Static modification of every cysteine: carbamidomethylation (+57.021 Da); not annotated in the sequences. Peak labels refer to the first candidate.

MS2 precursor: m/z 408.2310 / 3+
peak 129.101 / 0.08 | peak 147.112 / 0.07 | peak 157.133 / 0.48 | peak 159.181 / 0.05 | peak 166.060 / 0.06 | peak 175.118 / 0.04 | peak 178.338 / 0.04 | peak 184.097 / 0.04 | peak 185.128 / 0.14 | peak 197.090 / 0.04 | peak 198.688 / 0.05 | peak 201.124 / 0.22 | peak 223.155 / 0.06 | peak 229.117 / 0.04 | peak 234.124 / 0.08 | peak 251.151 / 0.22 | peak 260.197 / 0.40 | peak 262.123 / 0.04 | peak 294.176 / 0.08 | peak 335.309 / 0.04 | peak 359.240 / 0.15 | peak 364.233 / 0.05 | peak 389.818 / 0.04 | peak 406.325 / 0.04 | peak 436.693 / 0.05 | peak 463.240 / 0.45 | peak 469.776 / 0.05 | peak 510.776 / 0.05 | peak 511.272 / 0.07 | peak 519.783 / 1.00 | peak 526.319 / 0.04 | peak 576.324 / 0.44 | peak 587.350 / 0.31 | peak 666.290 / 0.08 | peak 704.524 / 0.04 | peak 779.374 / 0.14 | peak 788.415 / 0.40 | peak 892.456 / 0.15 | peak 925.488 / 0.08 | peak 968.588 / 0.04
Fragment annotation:
129.101	y1-H2O
147.112	y1
157.133	a2
185.128	b2
201.124	int DL-CO
223.155	int LH-CO
229.117	int DL
251.151	int LH
260.197	y2
364.233	int LLH
463.240	y7^2
510.776	y8-H2O^2
511.272	y8-NH3^2
519.783	y8^2
576.324	y9^2
788.415	y6
Top candidate: ALLHAK(succ)NDLK
How sure: 98%
Molecular formula: C54H91N15O17; Matched intensity: 70%; Backbone bonds with an ion: 6 of 9; Protein match: 2-oxoglutarate dehydrogenase, mitochondrial (KGD1, P20967); Position in protein: 384-393; Protein's organism: Saccharomyces cerevisiae; Measured neutral mass: 1221.671 Da

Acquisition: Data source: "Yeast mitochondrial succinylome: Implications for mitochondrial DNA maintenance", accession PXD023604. The sample under study is from Saccharomyces cerevisiae. The study maps lysine succinylation of proteins in purified mitochondria of Saccharomyces cerevisiae. Mitoplasts from wild type and an LSC1 deletion strain (succinyl-CoA ligase subunit) were analysed in biological triplicates, with anti-succinyllysine enrichment and a protein background aliquot. Mitoplast proteins acetone-precipitated, reduced, alkylated, trypsin-digested, oxidised with H2O2, C18 SPE; 5% kept for protein background, 95% enriched with anti-succinyllysine antibody resin; LC-MS/MS on LTQ Orbitrap Elite. Experimental condition: material: mitochondria (mitoplasts); genotype: wild type; extract: anti-succinyllysine enrichment. Digestion was done with trypsin. Instrument: LTQ Orbitrap Elite (fragmentation by HCD).